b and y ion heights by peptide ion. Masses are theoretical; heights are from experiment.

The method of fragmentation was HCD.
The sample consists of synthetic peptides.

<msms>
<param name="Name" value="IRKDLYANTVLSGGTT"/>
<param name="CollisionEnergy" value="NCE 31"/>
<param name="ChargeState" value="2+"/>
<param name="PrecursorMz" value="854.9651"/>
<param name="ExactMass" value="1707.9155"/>
<mz_values>1174.658 1287.742 587.833 535.272 538.298 221.113 422.188 789.462 974.542 513.314 860.499 644.375 1075.589 626.398 687.891 744.912 795.436 1488.817 716.401 1374.774 120.066 270.192 1431.795 398.287 487.775 634.341 278.135 335.156</mz_values>
<intensity_values>100 87 63 52 51 45 45 43 36 33 33 31 27 25 22 22 21 19 16 16 15 13 13 10 9 9 6 4</intensity_values>
<annotation>"b10+" "b11+" "b10++" "y6+" "b9++" "y2+" "y5+" "b6+" "b8+" "b4+" "b7+" "b11++" "b9+" "b5+" "b12++" "b14++" "b15++" "b14+" "b13++" "b12+" "y1+" "b2+" "b13+" "b3+" "b8++" "y7+" "y3+" "y4+"</annotation>
</msms>

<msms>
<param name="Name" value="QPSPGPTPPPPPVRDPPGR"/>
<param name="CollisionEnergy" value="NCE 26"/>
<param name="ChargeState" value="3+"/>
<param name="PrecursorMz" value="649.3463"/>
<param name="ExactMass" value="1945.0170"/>
<mz_values>641.357 426.246 740.407 817.444 592.830 760.896 768.918 226.119 544.304 313.151 860.960 175.119 691.881 909.487 495.778</mz_values>
<intensity_values>100 62 22 18 14 11 9 8 7 6 6 4 2 2 1</intensity_values>
<annotation>"y12++" "y4+" "y14++" "y16++" "y11++" "b15++" "y15++" "b2+" "y10++" "b3+" "y17++" "y1+" "y13++" "y18++" "y9++"</annotation>
</msms>

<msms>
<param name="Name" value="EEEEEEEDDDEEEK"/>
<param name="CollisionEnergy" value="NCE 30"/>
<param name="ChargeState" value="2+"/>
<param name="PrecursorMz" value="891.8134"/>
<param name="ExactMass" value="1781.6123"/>
<mz_values>259.092 1137.407 1008.364 879.321 1266.449 388.135 764.294 1395.492 649.268 534.241 405.198 1524.534 276.155 517.178 147.113 646.220 775.263 904.305</mz_values>
<intensity_values>100 80 75 63 56 39 28 28 20 18 15 15 13 13 9 5 4 2</intensity_values>
<annotation>"b2+" "y9+" "y8+" "y7+" "y10+" "b3+" "y6+" "y11+" "y5+" "y4+" "y3+" "y12+" "y2+" "b4+" "y1+" "b5+" "b6+" "b7+"</annotation>
</msms>

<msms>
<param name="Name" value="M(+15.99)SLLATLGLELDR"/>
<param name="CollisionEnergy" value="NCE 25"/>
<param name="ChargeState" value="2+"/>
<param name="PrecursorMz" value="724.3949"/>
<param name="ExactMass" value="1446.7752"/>
<mz_values>987.547 1100.631 916.517 702.378 348.159 235.075 815.462 532.273 461.243 1213.715 645.357 403.230 746.412 633.328 175.119 1300.747 290.146 803.433 607.361 1045.560</mz_values>
<intensity_values>100 73 72 68 62 43 31 27 26 16 10 7 7 6 5 5 4 3 2 2</intensity_values>
<annotation>"y9+" "y10+" "b9+" "y6+" "b3+" "b2+" "y7+" "y4+" "b4+" "y11+" "y5+" "y3+" "b7+" "b6+" "y1+" "y12+" "y2+" "b8+" "y11++" "b10+"</annotation>
</msms>

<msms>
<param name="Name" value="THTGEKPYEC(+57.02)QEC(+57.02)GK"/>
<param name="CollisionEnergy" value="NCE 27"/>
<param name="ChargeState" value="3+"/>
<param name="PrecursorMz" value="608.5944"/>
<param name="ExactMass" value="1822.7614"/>
<mz_values>793.335 239.114 742.811 1170.455 585.731 340.162 364.165 781.297 649.779 910.339 204.134 621.266 1073.403 147.113 457.722 493.208 522.243 526.226 654.321 730.809 376.190 666.288 714.300 810.825 839.335</mz_values>
<intensity_values>100 63 23 15 10 8 7 7 6 5 4 3 3 2 2 2 2 2 2 2 1 1 1 1 1</intensity_values>
<annotation>"y13++" "b2+" "y12++" "y9+" "y9++" "b3+" "y3+" "y6+" "y10++" "y7+" "y2+" "y5+" "y8+" "y1+" "b8++" "y4+" "b9++" "b5+" "b6+" "b12++" "b7++" "b11++" "y11++" "b13++" "b14++"</annotation>
</msms>

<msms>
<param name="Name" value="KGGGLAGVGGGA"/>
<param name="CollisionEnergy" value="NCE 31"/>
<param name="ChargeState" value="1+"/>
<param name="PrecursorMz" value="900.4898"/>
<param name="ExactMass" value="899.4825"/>
<mz_values>640.378 484.288 413.251 541.309 697.399 488.246 754.421 417.209 811.442 772.395 261.119 360.188 300.167 243.145</mz_values>
<intensity_values>100 79 41 34 23 18 17 14 14 11 8 8 5 4</intensity_values>
<annotation>"b8+" "b6+" "b5+" "b7+" "b9+" "y7+" "b10+" "y6+" "b11+" "y11+" "y4+" "y5+" "b4+" "b3+"</annotation>
</msms>